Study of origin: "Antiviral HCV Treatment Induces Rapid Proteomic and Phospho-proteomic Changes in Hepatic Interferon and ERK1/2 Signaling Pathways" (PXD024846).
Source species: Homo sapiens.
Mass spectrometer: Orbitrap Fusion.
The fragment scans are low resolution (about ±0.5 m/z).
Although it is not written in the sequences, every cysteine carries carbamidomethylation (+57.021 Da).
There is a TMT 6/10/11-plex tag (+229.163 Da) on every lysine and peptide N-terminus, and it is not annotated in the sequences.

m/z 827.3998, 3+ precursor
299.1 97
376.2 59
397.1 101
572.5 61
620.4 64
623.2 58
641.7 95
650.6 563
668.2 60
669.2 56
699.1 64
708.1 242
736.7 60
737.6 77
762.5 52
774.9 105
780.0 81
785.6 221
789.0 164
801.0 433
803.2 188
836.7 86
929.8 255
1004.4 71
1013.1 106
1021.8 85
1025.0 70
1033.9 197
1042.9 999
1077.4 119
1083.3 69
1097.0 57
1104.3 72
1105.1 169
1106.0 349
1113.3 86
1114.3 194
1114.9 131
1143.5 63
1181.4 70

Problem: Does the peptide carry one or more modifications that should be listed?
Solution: Yes, the peptide bears phosphorylation on S1.

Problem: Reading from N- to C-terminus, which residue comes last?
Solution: Lysine, symbol K.

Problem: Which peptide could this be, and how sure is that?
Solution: S[Phospho]PEGEQEDRPGLHAYEK
Estimated probability: 99%
Runners-up: none close

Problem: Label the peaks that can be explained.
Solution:
376.2,y1
397.1,b1
620.4,b9-H3PO4^2
623.2,b3
650.6,y9^2
668.2,y3
699.1,y10-H2O^2
708.1,y10^2
803.2,b12^2
836.7,y12^2
929.8,y14^2
1004.4,b16-H3PO4^2
1033.9,y16-H2O^2 or y16-NH3^2
1042.9,y16^2
1083.3,b8-H3PO4
1143.5,y8
1181.4,b8